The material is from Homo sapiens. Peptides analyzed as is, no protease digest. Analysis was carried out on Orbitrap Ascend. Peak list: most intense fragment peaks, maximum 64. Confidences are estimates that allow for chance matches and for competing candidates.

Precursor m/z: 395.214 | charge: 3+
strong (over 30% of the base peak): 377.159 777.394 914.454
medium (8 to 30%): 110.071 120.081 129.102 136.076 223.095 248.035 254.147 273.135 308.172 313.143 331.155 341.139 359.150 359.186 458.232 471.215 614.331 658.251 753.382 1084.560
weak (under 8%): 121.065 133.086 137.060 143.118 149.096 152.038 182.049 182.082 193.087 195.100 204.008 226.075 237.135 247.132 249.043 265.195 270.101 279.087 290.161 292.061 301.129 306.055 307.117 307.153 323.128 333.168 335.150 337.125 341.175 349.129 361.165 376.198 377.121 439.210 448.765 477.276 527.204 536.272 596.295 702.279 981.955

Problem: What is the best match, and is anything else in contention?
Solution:
- VAVHYYRLY 0.99

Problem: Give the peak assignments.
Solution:
- imm(H), 110.07
- imm(Y), 136.08
- a2, 143.12
- y1, 182.08
- int AVH, 308.17
- y4, 614.33
- y5, 777.39
- y6, 914.45
- y8, 1084.56